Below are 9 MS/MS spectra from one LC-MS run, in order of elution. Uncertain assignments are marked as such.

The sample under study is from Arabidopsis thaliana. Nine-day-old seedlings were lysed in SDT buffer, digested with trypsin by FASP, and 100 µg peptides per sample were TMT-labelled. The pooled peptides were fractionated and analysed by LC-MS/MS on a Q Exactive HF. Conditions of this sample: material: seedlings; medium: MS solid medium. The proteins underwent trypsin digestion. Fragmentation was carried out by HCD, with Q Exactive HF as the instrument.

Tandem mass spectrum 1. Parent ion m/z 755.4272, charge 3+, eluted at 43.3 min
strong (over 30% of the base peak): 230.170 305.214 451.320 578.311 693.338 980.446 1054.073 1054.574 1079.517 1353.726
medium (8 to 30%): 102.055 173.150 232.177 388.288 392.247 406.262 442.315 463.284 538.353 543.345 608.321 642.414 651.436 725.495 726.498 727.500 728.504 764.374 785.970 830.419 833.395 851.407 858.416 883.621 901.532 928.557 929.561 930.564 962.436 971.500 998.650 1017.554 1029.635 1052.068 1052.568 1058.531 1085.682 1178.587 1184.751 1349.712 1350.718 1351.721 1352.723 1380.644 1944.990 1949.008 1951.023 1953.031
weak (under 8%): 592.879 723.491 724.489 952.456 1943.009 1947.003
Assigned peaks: 451.320 is y1, 883.621 is y2, 442.315 is y2++, 998.650 is y3, 1085.682 is y4, 543.345 is y4++, 1184.751 is y5, 592.879 is y5++, 642.414 is y6++, 785.970 is y9++, 392.247 is b1, 463.284 is b2, 578.311 is b3, 693.338 is b4, 764.374 is b5, 851.407 is b6, 980.446 is b7, 1079.517 is b8, 1178.587 is b9, 1380.644 is b11, 833.395 is b6-H2O, 962.436 is b7-H2O, 952.456 is a7, 102.055 is immonium E, 305.214 is tag ion
Best hit: (tmtpro)-SADDASEVVSDK(tmtpro)K(tmtpro) as its M+1 isotope
Estimated probability: 99%

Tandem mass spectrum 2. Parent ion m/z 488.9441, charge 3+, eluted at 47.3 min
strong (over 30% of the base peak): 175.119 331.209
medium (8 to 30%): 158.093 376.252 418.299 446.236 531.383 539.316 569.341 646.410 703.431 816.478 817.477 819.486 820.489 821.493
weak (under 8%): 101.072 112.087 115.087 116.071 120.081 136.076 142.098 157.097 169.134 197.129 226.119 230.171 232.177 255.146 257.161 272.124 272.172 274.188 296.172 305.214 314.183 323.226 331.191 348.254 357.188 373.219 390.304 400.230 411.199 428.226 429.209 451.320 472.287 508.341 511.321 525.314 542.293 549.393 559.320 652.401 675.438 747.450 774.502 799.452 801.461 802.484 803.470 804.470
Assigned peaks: 175.119 is y1, 272.172 is y2, 373.219 is y3, 472.287 is y4, 569.341 is y5, 376.252 is b1, 539.316 is b2, 652.401 is b3, 158.093 is y1-NH3, 255.146 is y2-NH3, 348.254 is a1, 511.321 is a2, 101.072 is immonium Q, 112.087 is immonium R-NH3, 136.076 is immonium Y, 305.214 is tag ion
Best hit: (tmtpro)-AYIQDPVTPR as its M+1 isotope
Estimated probability: 99%

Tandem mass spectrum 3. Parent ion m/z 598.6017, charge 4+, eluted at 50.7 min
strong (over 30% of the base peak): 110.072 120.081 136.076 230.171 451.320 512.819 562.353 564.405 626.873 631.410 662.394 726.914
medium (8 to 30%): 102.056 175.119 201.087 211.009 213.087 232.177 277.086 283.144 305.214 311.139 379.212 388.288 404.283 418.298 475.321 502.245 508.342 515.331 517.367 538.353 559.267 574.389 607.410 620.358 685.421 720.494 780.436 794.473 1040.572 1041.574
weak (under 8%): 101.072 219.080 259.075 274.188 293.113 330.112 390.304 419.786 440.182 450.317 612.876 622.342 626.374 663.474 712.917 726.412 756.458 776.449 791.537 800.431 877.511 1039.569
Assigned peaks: 451.320 is y1, 564.405 is y2, 663.474 is y3, 720.494 is y4, 791.537 is y5, 419.786 is b2++, 512.819 is b4++, 562.353 is b5++, 626.873 is b6++, 662.394 is b7++, 726.914 is b8++, 800.431 is b9++, 102.056 is immonium E, 305.214 is tag ion
Best hit: (tmtpro)-TK(tmtpro)GEVEAEM(ox)AGVLK(tmtpro) as its M+1 isotope
Estimated probability: 99%

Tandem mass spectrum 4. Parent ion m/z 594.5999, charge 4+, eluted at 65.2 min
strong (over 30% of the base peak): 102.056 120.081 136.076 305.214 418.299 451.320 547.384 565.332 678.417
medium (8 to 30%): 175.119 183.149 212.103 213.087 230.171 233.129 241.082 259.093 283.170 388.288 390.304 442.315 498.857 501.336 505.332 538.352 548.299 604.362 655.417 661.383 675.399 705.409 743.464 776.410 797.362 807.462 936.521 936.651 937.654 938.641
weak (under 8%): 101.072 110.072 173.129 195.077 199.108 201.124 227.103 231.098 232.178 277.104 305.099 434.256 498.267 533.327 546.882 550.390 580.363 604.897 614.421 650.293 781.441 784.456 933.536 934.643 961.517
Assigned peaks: 451.320 is y1, 442.315 is y2++, 498.857 is y3++, 547.384 is y4++, 604.897 is y5++, 655.417 is y6++, 784.456 is y8++, 418.299 is b1, 565.332 is b2, 678.417 is b3, 807.462 is b4, 501.336 is b2-CH4SO, 614.421 is b3-CH4SO, 743.464 is b4-CH4SO, 390.304 is a1, 102.056 is immonium E, 305.214 is tag ion
Best hit: (tmtpro)-IM(ox)LEEETDPLK(tmtpro)K(tmtpro) as its M+1 isotope
Estimated probability: 99%

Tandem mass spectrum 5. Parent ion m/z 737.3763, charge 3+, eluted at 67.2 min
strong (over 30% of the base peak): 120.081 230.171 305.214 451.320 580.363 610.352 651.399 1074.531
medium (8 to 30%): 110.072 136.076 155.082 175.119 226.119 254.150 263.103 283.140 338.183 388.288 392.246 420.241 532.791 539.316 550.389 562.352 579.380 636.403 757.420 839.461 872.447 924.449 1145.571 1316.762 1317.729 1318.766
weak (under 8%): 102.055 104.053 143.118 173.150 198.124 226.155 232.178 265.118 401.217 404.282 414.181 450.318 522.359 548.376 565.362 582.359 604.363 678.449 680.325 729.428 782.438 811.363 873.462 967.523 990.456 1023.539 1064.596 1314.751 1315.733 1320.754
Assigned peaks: 451.320 is y1, 580.363 is y2, 651.399 is y3, 782.438 is y4, 839.461 is y5, 967.523 is y7, 532.791 is y8++, 392.246 is b1, 539.316 is b2, 610.352 is b3, 757.420 is b4, 872.447 is b5, 562.352 is y2-H2O, 582.359 is a3, 729.428 is a4, 155.082 is internal PG, 226.119 is internal APG, 263.103 is internal FD, 283.140 is internal PGAG, 414.181 is internal PGAGM, 102.055 is immonium E, 104.053 is immonium M, 120.081 is immonium F, 305.214 is tag ion
Best hit: (tmtpro)-SFAFDSDAPGAGMAEK(tmtpro) as its M+1 isotope
Estimated probability: 99%

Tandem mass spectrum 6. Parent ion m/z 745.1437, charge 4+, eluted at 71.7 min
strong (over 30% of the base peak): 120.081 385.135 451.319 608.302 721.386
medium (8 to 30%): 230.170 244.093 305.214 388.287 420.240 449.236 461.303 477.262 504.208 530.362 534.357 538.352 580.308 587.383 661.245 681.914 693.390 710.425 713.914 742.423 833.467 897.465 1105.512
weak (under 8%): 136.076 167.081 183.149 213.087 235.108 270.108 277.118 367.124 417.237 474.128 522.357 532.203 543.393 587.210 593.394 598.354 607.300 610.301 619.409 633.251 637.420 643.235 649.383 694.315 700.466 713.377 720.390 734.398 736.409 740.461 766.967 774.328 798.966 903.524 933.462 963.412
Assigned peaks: 451.319 is y1, 598.354 is y2, 713.377 is y3, 897.465 is y5, 449.236 is y5++, 713.914 is y7++, 742.423 is y8++, 798.966 is y9++, 420.240 is b1, 477.262 is b2, 608.302 is b3, 721.386 is b4, 933.462 is b6, 1105.512 is b8, 534.357 is y2-CH4SO, 649.383 is y3-CH4SO, 833.467 is y5-CH4SO, 417.237 is y5-CH4SO++, 681.914 is y7-CH4SO++, 710.425 is y8-CH4SO++, 766.967 is y9-CH4SO++, 580.308 is a3, 693.390 is a4, 213.087 is internal PN(deam), 270.108 is internal PN(deam)G, 277.118 is internal FE, 385.135 is internal PN(deam)GD, 530.362 is internal PK(tmtpro), 532.203 is internal PN(deam)GDF, 587.383 is internal GPK(tmtpro), 661.245 is internal PN(deam)GDFE, 700.466 is internal LGPK(tmtpro), 120.081 is immonium F, 305.214 is tag ion
Best hit: (tmtpro)-DGMLPN(deam)GDFELGPK(tmtpro)PSDM(ox)K(tmtpro)
Estimated probability: 95%
Precursor mass error: +2.1 ppm

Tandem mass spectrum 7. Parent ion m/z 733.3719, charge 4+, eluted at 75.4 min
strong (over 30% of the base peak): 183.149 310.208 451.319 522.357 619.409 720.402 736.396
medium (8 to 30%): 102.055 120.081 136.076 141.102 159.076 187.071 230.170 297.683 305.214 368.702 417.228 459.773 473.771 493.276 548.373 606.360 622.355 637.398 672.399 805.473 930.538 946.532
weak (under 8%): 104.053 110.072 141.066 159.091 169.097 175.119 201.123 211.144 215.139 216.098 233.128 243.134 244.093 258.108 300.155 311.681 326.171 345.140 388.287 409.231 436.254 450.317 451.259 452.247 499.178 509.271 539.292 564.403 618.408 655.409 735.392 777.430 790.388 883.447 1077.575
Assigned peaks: 451.319 is y1, 522.357 is y2, 619.409 is y3, 310.208 is y3++, 805.473 is y5, 452.247 is b1, 509.271 is b2, 622.355 is b3, 736.396 is b4, 946.532 is b6, 1077.575 is b7, 672.399 is b4-CH4SO, 141.066 is internal SA-H2O, 141.102 is internal PA-CO, 159.076 is internal SA, 169.097 is internal PA, 183.149 is internal PI-CO, 187.071 is internal GE, 211.144 is internal PI, 215.139 is internal EL-CO, 216.098 is internal SAG, 243.134 is internal EL, 244.093 is internal GN(deam)A, 258.108 is internal AGE, 300.155 is internal GEL, 345.140 is internal SAGE, 102.055 is immonium E, 104.053 is immonium M, 305.214 is tag ion
Best hit: (tmtpro)-M(ox)GINPIMMSAGELESGN(deam)AGEPAK(tmtpro) as its M+1 isotope
Estimated probability: 75%
Lower-ranked matches: (tmtpro)-M(ox)GINPIMMSAGELESGNAGEPAK(tmtpro) as its M+2 isotope (prob. 15%)

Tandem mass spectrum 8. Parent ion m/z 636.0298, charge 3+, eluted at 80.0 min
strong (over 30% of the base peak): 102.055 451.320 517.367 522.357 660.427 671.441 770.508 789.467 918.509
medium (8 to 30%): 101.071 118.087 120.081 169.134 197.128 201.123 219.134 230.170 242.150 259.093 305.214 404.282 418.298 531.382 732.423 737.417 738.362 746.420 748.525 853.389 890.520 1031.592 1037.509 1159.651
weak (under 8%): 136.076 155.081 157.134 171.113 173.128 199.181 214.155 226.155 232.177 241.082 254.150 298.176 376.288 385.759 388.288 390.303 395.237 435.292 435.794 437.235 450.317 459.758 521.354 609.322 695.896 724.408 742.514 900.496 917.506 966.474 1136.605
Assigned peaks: none made
Best hit: no confident match

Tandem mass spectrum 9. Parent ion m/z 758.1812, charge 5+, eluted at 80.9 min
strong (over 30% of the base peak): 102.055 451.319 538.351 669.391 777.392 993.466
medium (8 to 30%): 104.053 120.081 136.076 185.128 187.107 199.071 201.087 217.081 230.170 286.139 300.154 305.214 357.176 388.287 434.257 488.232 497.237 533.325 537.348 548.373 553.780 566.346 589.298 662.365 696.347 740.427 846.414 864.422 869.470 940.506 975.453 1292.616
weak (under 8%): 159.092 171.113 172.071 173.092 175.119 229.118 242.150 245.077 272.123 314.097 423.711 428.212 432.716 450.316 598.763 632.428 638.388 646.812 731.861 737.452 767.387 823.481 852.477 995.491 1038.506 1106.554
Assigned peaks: 451.319 is y1, 538.351 is y2, 669.391 is y3, 740.427 is y4, 869.470 is y5, 940.506 is y6, 434.257 is b1, 533.325 is b2, 662.365 is b3, 777.392 is b4, 864.422 is b5, 993.466 is b6, 1106.554 is b7, 1292.616 is b9, 846.414 is b5-H2O, 975.453 is b6-H2O, 171.113 is internal VA, 172.071 is internal GN, 173.092 is internal AE-CO, 185.128 is internal LA, 187.107 is internal VS, 199.071 is internal SE-H2O, 201.087 is internal AE, 217.081 is internal SE, 229.118 is internal VE, 242.150 is internal VAA, 245.077 is internal ED, 272.123 is internal AEA, 286.139 is internal ADV, 300.154 is internal LAD, 357.176 is internal ADVA, 102.055 is immonium E, 104.053 is immonium M, 305.214 is tag ion
Best hit: (tmtpro)-EVEDSELADVAAVSAGNNHEVGSM(ox)IAEAMSK(tmtpro) as its M+2 isotope
Estimated probability: 85%